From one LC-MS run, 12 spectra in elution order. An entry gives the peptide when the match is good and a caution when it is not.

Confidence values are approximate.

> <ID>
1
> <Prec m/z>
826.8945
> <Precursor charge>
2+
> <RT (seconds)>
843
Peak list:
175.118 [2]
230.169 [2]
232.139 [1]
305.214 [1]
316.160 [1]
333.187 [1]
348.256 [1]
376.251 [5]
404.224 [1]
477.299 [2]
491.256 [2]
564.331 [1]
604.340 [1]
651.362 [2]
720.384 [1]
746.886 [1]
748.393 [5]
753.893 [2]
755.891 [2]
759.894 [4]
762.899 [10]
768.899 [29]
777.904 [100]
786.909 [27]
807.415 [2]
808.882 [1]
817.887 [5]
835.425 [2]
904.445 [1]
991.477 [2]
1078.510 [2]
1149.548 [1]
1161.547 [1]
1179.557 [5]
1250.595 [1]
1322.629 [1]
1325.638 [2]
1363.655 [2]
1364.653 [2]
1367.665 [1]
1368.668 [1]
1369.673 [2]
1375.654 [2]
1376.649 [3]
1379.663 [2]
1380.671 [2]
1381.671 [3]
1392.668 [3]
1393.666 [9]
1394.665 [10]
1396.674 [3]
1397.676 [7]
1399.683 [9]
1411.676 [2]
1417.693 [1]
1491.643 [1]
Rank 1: [+304.2071]-ATSSS[+79.9663]SGSLSATGR
Confidence in the match: high
Formula: C56[13C]7H111N18[15N]2O29P | Theoretical neutral mass: 1651.7739 Da | Precursor mass error: +0.3 ppm | Bonds covered: 12 of 13
Ion assignments:
- precursor-H3PO4++, 777.90
- b1, 376.25
- y13-H3PO4, 1179.56
- precursor-H2O++, 817.89
- y8, 748.39
- y5, 491.26
- y12-H3PO4, 1078.51
- y9, 835.43
- b6-H3PO4, 807.42
- b2, 477.30
- y1, 175.12
- y11-H3PO4, 991.48
- b4, 651.36
- b3, 564.33
- cleaved tag, 305.21
- a1, 348.26
- b5-H3PO4, 720.38
- y6, 604.34
- y3, 333.19
- y4, 404.22
- y10-H3PO4, 904.45
- y3-NH3, 316.16
- y2, 232.14

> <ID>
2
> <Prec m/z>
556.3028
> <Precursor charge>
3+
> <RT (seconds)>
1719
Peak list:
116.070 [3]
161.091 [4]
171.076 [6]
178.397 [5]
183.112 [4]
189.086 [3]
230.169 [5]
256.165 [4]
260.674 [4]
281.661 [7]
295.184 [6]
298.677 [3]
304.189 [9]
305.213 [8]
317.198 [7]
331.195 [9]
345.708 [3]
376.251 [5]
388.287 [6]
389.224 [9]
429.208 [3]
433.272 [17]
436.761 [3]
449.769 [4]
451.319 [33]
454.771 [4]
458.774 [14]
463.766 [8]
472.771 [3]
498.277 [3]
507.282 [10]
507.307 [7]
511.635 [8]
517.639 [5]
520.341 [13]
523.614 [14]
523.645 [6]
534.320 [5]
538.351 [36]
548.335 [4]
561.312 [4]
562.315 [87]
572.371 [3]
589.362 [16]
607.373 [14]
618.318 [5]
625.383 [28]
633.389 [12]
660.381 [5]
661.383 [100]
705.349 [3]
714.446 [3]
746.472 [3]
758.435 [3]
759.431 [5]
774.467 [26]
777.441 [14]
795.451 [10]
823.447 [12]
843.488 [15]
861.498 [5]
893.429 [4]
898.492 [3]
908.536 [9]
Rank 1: [+304.2071]-QEVISTSS[+79.9663]K[+304.2071]
Confidence in the match: moderate
Next best: [+304.2071]-QEVISTS[+79.9663]SK[+304.2071], very low
Localization is not certain.
Ion assignments for the first candidate:
- b3, 661.38
- b2, 562.32
- y1, 451.32
- b4, 774.47
- b1, 433.27
- b5-H2O, 843.49
- y3-H3PO4, 607.37
- y2-H3PO4, 520.34
- a3, 633.39
- y5-H3PO4, 795.45
- y6-H3PO4, 908.54
- y3-H3PO4++, 304.19
- cleaved tag, 305.21
- precursor-H3PO4+++, 523.65
- internal ST-H2O, 171.08
- b5, 861.50
- y2, 618.32
- a2, 534.32
- y6-H3PO4++, 454.77
- y2-H3PO4++, 260.67
- internal ST-CO, 161.09
- y5, 893.43
- internal ST, 189.09
- y3, 705.35
- a4, 746.47

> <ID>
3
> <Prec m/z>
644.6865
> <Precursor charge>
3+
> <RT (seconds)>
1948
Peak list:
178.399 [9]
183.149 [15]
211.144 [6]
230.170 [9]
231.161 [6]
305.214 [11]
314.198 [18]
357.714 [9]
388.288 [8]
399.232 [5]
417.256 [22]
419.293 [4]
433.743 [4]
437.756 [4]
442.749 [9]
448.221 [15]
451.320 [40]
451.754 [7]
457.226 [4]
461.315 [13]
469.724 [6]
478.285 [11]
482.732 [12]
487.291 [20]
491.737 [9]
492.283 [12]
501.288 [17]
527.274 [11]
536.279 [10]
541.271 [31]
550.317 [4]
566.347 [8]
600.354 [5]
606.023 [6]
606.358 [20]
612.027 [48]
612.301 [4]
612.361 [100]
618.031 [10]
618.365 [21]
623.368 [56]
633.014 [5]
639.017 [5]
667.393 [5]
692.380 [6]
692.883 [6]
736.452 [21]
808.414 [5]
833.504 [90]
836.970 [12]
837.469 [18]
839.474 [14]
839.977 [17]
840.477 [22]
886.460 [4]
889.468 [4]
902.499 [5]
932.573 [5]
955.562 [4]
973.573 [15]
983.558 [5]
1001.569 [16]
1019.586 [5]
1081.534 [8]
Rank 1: [+304.2071]-RPS[+79.9663]STSVPLGDK[+304.2071]
Confidence in the match: high
Next best: [+304.2071]-RPSS[+79.9663]TSVPLGDK[+304.2071], very low
Localization is not certain.
Formula: C68[13C]14H141N18[15N]4O28P | Theoretical neutral mass: 1931.0374 Da | Precursor mass error: +0.1 ppm | Bonds covered: 8 of 11 | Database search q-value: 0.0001
Ion assignments for the first candidate:
- precursor-H3PO4+++ isotope, 612.36
- y5, 833.50
- y3, 623.37
- precursor-H3PO4+++, 612.03
- y1, 451.32
- b7-H2O++, 541.27
- y5++, 417.26
- y4, 736.45
- b9-H3PO4++, 606.36
- b3-H3PO4++, 314.20
- b7-H3PO4++, 501.29
- b7-H3PO4, 1001.57
- internal PL-CO, 183.15
- b5-H2O++, 448.22
- b1, 461.32
- cleaved tag, 305.21
- b4-H3PO4++, 357.71
- b6-H2O++, 491.74
- b7-H2O, 1081.53
- y2, 566.35
- b6-H3PO4++, 451.75
- b11-H3PO4++ isotope, 692.88
- internal PL, 211.14
- b1++, 231.16
- b11-H3PO4++, 692.38
- y6, 932.57
- b6-H3PO4, 902.50
- b5++, 457.23

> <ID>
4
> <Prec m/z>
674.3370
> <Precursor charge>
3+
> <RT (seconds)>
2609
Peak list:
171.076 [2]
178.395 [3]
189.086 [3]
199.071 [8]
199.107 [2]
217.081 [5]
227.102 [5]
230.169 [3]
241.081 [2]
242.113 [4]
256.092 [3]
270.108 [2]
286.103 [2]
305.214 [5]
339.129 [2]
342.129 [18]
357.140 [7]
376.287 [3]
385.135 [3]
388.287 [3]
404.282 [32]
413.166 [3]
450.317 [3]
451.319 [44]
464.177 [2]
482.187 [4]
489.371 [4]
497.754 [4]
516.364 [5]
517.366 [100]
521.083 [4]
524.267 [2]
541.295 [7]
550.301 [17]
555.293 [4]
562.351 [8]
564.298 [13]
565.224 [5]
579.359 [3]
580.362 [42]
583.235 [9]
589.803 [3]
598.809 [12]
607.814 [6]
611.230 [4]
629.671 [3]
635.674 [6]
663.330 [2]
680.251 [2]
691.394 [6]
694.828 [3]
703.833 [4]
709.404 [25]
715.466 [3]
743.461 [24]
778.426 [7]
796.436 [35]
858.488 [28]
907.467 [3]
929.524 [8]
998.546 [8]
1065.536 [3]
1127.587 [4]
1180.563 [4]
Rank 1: [+304.2071]-VIPEDAS[+79.9663]ESEEK[+304.2071]
Confidence in the match: very high
Formula: C71[13C]14H140N15[15N]4O34P | Theoretical neutral mass: 2019.9899 Da | Precursor mass error: -0.3 ppm | Bonds covered: 9 of 11 | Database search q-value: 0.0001
Ion assignments:
- b2, 517.37
- y1, 451.32
- y2, 580.36
- y4, 796.44
- b1, 404.28
- b5, 858.49
- y3, 709.40
- b4, 743.46
- internal PED, 342.13
- b6, 929.52
- y2-H2O, 562.35
- b7-H3PO4, 998.55
- internal ES-H2O, 199.07
- y4-H2O, 778.43
- y3-H2O, 691.39
- internal PE, 227.10
- internal ES, 217.08
- cleaved tag, 305.21
- y6-H3PO4++, 497.75
- b8-H3PO4, 1127.59
- y10-H3PO4++, 703.83
- a2, 489.37
- y8-H3PO4, 1180.56
- internal ES-CO, 189.09
- y7-H3PO4, 1065.54
- internal PEDA, 413.17
- a1, 376.29
- y5-H2O, 907.47
- a4, 715.47
- internal PE-CO, 199.11

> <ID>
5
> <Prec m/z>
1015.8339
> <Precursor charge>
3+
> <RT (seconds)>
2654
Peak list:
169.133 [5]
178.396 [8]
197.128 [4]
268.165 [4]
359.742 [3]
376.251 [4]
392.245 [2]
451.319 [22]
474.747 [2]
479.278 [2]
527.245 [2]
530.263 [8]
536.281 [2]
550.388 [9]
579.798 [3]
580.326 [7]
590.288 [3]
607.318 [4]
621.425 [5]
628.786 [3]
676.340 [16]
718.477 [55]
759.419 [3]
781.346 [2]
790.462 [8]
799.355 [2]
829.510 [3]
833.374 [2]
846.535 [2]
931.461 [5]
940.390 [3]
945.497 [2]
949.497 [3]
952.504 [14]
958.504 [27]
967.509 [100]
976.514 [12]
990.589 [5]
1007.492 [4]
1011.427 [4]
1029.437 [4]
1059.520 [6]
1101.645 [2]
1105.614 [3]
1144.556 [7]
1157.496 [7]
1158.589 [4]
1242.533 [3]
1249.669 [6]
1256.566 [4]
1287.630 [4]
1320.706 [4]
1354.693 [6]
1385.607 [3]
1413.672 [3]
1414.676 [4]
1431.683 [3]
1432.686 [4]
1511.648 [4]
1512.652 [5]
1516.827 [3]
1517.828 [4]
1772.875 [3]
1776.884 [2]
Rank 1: [+304.2071]-AC[+57.0215]AS[+79.9663]PSAQVEGSPVAGSDGSQPAVK[+304.2071]
Confidence in the match: very high
Formula: C112[13C]14H208N31[15N]4O47PS | Theoretical neutral mass: 3044.4771 Da | Precursor mass error: +0.9 ppm | Bonds covered: 17 of 24 | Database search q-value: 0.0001
Ion assignments:
- y4, 718.48
- y1, 451.32
- b4-H3PO4, 676.34
- y2, 550.39
- b8, 1157.50
- b8-H3PO4, 1059.52
- y10, 1249.67
- internal PV-CO, 169.13
- b7-H3PO4, 931.46
- y7, 990.59
- b12-H2O isotope, 1512.65
- y3, 621.43
- b9-H3PO4, 1158.59
- b12-H2O, 1511.65
- b7-H2O, 1011.43
- b10-H3PO4, 1287.63
- b9, 1256.57
- b1, 376.25
- y13 isotope, 1517.83
- b3, 607.32
- internal PVA, 268.17
- b7, 1029.44
- internal PV, 197.13
- b12-H3PO4 isotope, 1432.69
- y11, 1320.71
- b6-H2O, 940.39
- y13, 1516.83
- y5-NH3, 829.51
- b10, 1385.61
- y4++, 359.74
- y8, 1105.61
- b12-H3PO4, 1431.68
- b2, 536.28
- internal PVAGSD, 527.25
- y5, 846.54

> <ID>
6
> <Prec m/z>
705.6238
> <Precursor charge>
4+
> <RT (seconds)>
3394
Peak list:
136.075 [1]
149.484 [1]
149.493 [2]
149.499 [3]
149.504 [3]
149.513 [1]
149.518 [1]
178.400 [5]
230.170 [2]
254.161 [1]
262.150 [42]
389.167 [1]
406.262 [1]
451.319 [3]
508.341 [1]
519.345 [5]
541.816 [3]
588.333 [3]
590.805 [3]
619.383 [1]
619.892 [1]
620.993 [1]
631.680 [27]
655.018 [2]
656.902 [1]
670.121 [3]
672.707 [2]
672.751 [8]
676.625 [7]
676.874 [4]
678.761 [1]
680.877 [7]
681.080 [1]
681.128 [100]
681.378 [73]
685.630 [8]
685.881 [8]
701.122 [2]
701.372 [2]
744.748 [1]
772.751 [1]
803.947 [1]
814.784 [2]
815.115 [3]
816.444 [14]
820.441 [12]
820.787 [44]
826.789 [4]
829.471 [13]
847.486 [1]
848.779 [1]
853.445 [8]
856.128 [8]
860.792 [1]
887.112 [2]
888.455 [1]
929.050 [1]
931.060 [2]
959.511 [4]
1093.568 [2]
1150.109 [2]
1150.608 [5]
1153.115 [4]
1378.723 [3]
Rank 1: [+304.2071]-TLPSGS[+79.9663]PRPGQLERPTSLALDSR
Confidence in the match: moderate
Next best: [+304.2071]-TLPS[+79.9663]GSPRPGQLERPTSLALDSR, very low
Localization is not certain.
Ion assignments for the first candidate:
- precursor-H3PO4++++, 681.13
- precursor-H3PO4++++ isotope, 681.38
- y2, 262.15
- y17+++, 631.68
- b6-H3PO4, 829.47
- y15++, 820.44
- b21+++, 853.45
- b2, 519.35
- y9, 959.51
- b8++, 590.81
- b8-H3PO4++, 541.82
- precursor-H2O++++, 701.12
- precursor-NH3++++, 701.37
- b13-H3PO4++, 803.95
- internal PR, 254.16
- b1, 406.26
- b14+++, 620.99

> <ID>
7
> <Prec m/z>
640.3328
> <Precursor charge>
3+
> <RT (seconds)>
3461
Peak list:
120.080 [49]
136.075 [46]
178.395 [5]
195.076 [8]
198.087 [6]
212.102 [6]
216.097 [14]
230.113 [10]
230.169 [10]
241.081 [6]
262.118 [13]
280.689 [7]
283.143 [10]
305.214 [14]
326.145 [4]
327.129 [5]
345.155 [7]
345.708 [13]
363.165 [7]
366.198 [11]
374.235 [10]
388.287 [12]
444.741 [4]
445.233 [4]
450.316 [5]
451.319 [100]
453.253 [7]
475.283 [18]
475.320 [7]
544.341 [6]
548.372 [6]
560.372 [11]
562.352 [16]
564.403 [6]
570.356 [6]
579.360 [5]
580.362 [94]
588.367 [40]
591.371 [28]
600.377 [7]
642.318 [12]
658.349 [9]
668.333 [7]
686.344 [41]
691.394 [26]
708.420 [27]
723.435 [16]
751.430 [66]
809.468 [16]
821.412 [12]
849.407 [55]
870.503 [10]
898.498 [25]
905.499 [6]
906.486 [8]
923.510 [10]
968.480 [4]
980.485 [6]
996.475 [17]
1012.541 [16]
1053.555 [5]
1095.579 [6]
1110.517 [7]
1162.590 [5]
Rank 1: [+304.2071]-S[+79.9663]TLYFNTQEK[+304.2071]
Confidence in the match: high
Formula: C71[13C]14H134N15[15N]4O28P | Theoretical neutral mass: 1917.9734 Da | Precursor mass error: +1.6 ppm | Bonds covered: 7 of 9 | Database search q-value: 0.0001
Ion assignments:
- y1, 451.32
- y2, 580.36
- b4-H3PO4, 751.43
- b4, 849.41
- imm F, 120.08
- imm Y, 136.08
- b3, 686.34
- b3-H3PO4, 588.37
- y3, 708.42
- y3-NH3, 691.39
- b5-H3PO4, 898.50
- b2-H3PO4, 475.28
- b5, 996.48
- b6-H3PO4, 1012.54
- y4, 809.47
- y2-H2O, 562.35
- internal NT, 216.10
- cleaved tag, 305.21
- internal FN, 262.12
- y3-H2O++, 345.71
- a4, 821.41
- internal TQ, 230.11
- y5, 923.51
- a3, 658.35
- y5-NH3, 906.49
- internal FNT-H2O, 345.16
- b6, 1110.52
- y5-H2O++, 453.25
- b3-H2O, 668.33
- internal FNT, 363.17
- internal TQ-H2O, 212.10
- y5-H2O, 905.50
- internal NT-H2O, 198.09
- y6-NH3, 1053.56
- a5, 968.48

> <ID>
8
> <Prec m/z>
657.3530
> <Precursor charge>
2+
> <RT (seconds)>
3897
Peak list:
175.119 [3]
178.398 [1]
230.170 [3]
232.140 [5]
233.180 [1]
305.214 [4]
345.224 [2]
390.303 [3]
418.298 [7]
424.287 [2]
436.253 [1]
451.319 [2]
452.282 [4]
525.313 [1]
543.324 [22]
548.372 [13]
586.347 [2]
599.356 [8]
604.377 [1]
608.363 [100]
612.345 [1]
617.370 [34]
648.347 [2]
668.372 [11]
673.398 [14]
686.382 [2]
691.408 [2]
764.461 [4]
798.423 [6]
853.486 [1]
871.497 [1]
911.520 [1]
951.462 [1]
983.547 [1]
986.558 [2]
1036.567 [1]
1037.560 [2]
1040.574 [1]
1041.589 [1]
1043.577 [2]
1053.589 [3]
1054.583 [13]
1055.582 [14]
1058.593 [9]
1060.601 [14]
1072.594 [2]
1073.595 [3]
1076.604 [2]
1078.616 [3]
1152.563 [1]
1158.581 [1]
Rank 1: [+304.2071]-IWS[+79.9663]PTIGR
Confidence in the match: very high
Formula: C51[13C]7H94N13[15N]2O17P | Theoretical neutral mass: 1312.6865 Da | Precursor mass error: +3.7 ppm | Bonds covered: 6 of 7 | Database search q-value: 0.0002
Ion assignments:
- precursor-H3PO4++, 608.36
- y5, 543.32
- b3-H3PO4, 673.40
- b1, 418.30
- y7-H3PO4, 798.42
- y2, 232.14
- cleaved tag, 305.21
- y1, 175.12
- a1, 390.30
- y3, 345.22
- precursor-H2O++, 648.35
- y5-H2O, 525.31
- b5-H3PO4, 871.50
- b2, 604.38
- y6-H3PO4, 612.35
- b5-H2O, 951.46

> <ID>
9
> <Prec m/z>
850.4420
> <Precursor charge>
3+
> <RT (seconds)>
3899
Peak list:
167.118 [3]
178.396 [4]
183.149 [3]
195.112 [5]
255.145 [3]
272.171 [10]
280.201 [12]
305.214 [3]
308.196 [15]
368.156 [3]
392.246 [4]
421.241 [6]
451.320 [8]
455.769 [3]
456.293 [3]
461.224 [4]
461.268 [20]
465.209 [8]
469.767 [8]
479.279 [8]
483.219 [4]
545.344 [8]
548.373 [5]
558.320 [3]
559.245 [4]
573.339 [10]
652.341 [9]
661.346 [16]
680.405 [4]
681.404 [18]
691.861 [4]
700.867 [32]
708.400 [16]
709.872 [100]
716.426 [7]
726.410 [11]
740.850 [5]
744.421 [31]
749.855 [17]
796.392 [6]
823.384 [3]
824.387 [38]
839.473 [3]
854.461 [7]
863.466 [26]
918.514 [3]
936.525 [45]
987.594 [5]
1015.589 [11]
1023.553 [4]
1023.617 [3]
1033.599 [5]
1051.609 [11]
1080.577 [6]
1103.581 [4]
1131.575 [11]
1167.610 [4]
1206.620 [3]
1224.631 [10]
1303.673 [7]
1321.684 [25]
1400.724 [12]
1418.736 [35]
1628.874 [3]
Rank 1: [+304.2071]-SS[+79.9663]PPAPPLPPGSGSPGTPQALPR
Confidence in the match: very high
Formula: C104[13C]7H179N28[15N]2O36P | Theoretical neutral mass: 2548.3011 Da | Precursor mass error: +1.2 ppm | Bonds covered: 15 of 22 | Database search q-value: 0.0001
Ion assignments:
- y15++, 709.87
- y9, 936.53
- b5, 824.39
- y15, 1418.74
- y15-H2O++, 700.87
- y18++, 863.47
- y14, 1321.68
- b2-H3PO4, 461.27
- y6, 681.40
- y14++, 661.35
- internal PPL, 308.20
- y15-H2O, 1400.72
- b8, 1131.58
- b5-H3PO4, 726.41
- y13, 1224.63
- internal PPAPPL, 573.34
- y2, 272.17
- y14-H2O++, 652.34
- y14-H2O, 1303.67
- y18-H2O++, 854.46
- y11, 1080.58
- a5, 796.39
- internal PP, 195.11
- b8-H3PO4, 1033.60
- y12, 1167.61
- a8, 1103.58
- y10, 1023.55
- b1, 392.25
- b2, 559.25
- internal PPGSGS, 483.22
- cleaved tag, 305.21
- y8, 839.47
- y13-H2O, 1206.62
- b3-H3PO4, 558.32
- y17, 1628.87
- y2-NH3, 255.15
- internal PP-CO, 167.12
- y4, 456.29
- y9-H2O, 918.51

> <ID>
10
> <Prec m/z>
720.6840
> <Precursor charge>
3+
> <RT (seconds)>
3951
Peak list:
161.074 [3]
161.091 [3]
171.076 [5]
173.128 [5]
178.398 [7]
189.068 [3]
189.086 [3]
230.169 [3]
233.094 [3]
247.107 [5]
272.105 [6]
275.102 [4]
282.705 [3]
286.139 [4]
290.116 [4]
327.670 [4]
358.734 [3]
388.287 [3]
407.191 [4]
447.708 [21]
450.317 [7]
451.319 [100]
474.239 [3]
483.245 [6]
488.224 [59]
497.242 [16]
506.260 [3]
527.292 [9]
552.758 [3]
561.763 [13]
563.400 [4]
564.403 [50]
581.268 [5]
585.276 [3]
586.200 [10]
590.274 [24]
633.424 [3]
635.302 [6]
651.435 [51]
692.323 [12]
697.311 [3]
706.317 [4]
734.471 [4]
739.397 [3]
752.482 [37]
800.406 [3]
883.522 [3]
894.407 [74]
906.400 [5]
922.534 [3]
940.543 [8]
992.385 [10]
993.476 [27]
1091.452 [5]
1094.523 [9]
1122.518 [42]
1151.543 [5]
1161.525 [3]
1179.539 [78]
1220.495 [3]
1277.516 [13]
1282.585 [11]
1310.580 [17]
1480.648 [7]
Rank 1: [+42.0106]-S[+79.9663]YGRPPPDVEGMTSLK[+304.2071]
Confidence in the match: very high
Formula: C85[13C]7H148N21[15N]2O32PS | Theoretical neutral mass: 2159.0295 Da | Precursor mass error: +0.3 ppm | Bonds covered: 10 of 15 | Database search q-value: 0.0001
Ion assignments:
- y1, 451.32
- b11-H3PO4, 1179.54
- b8-H3PO4, 894.41
- b4-H3PO4, 488.22
- y3, 651.44
- y2, 564.40
- b10-H3PO4, 1122.52
- y4, 752.48
- b9-H3PO4, 993.48
- b11-H3PO4++, 590.27
- b8-H3PO4++, 447.71
- b12-H3PO4, 1310.58
- b9-H3PO4++, 497.24
- b11, 1277.52
- b10-H3PO4++, 561.76
- b4, 586.20
- b8, 992.39
- y6, 940.54
- internal PPPDVE, 635.30
- internal GMT-H2O, 272.11
- b9, 1091.45
- internal TS-H2O, 171.08
- b13-H3PO4++, 706.32
- internal GMT, 290.12
- internal VEG, 286.14
- b2-H3PO4, 275.10
- y4-H2O, 734.47
- internal PPPD, 407.19
- y5, 883.52
- b10, 1220.50
- y2++, 282.71
- internal TS, 189.09
- y11++, 739.40
- internal GM-CO, 161.07
- internal MT, 233.09
- y6-H2O, 922.53
- internal GM, 189.07
- b5-H3PO4, 585.28
- internal TS-CO, 161.09
- internal PPPDV, 506.26
- y3-H2O, 633.42

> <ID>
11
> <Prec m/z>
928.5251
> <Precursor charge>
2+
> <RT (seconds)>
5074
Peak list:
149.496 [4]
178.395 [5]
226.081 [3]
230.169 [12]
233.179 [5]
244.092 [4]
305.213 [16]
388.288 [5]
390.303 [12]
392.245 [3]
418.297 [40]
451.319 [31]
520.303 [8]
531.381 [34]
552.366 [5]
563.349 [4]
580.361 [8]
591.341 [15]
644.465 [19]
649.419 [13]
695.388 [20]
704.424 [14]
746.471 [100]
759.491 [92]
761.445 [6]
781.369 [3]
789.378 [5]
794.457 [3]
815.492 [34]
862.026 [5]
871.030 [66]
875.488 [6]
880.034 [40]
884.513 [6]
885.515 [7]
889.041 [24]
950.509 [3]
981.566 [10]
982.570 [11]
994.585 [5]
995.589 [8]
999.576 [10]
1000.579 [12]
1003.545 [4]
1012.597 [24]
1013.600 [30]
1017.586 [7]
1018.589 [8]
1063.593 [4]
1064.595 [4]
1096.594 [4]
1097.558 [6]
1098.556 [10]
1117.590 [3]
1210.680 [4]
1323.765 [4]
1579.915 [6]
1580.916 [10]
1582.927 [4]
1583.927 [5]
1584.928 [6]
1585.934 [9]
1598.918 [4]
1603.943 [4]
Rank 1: [+304.2071]-LLLDPSS[+79.9663]PPTK[+304.2071]
Confidence in the match: high
Formula: C69[13C]14H141N14[15N]4O26P | Theoretical neutral mass: 1855.0353 Da | Precursor mass error: +0.2 ppm | Bonds covered: 8 of 10 | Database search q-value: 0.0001
Ion assignments:
- y4, 746.47
- b4, 759.49
- b1, 418.30
- y5-H3PO4, 815.49
- b2, 531.38
- y1, 451.32
- b7-H3PO4 isotope, 1013.60
- b7-H3PO4, 1012.60
- b3, 644.47
- cleaved tag, 305.21
- y3, 649.42
- a1, 390.30
- y7-H3PO4 isotope, 1000.58
- y7-H3PO4, 999.58
- y7, 1097.56
- y2, 552.37

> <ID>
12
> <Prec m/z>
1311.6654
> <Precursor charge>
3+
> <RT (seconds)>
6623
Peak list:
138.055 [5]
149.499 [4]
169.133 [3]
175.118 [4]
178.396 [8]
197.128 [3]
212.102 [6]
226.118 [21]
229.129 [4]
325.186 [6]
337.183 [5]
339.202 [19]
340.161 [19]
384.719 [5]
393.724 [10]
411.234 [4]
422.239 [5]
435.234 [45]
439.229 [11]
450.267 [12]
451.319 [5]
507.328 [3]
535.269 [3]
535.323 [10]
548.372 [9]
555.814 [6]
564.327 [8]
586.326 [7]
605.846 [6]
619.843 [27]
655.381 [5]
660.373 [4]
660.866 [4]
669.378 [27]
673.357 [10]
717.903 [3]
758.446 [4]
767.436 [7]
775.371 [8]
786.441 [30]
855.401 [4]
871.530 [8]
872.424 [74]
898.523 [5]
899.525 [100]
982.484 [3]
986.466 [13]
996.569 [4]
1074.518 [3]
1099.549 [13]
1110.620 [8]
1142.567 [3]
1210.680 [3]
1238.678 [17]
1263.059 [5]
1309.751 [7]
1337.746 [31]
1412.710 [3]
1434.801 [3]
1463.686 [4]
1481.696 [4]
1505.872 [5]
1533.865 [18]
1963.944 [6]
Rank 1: [+304.2071]-GSHSLLPNQVPVPQLPVQSATS[+79.9663]PDLNPPQDPYR
Confidence in the match: moderate
Next best: [+304.2071]-GSHSLLPNQVPVPQLPVQSAT[+79.9663]SPDLNPPQDPYR, very low; [+304.2071]-GSHSLLPNQVPVPQLPVQS[+79.9663]ATSPDLNPPQDPYR, very low
Localization is not certain.
Ion assignments for the first candidate:
- b6, 899.53
- y7, 872.42
- y3, 435.23
- b10, 1337.75
- b5, 786.44
- b9++, 619.84
- b10++, 669.38
- internal PQ, 226.12
- internal PNQ, 340.16
- internal PQL, 339.20
- b12, 1533.87
- b9, 1238.68
- y9, 1099.55
- y8, 986.47
- b6++, 450.27
- internal PNQV, 439.23
- b4, 673.36
- internal PVPQL, 535.32
- b5++, 393.72
- y6, 775.37
- b8, 1110.62
- a6, 871.53
- b12++, 767.44
- a10, 1309.75
- b3, 586.33
- b8++, 555.81
- internal LPN, 325.19
- internal PN, 212.10
- y18-H3PO4, 1963.94
- b4++, 337.18
- internal PVPQ, 422.24
- b5-H2O++, 384.72
- a12, 1505.87
- a5, 758.45
- b10-H2O++, 660.37
- y1, 175.12
- b10-NH3++, 660.87
- y7-NH3, 855.40
- b7, 996.57
- y13-H3PO4, 1481.70
- b11++, 717.90
- y18-H3PO4++, 982.48
- internal VP-CO, 169.13
- internal VP, 197.13
- b11, 1434.80
- a9, 1210.68

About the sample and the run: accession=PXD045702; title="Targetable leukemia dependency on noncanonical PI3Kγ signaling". Species sampled: Homo sapiens. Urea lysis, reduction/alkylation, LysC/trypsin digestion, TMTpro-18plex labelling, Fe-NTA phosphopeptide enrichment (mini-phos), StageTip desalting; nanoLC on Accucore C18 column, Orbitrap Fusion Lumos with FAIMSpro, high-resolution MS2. Experimental condition: extract: phosphopeptide enrichment (Fe-NTA). Protease for the digest: trypsin. The mass spectrometer used was Orbitrap Fusion Lumos, with HCD as the fragmentation method.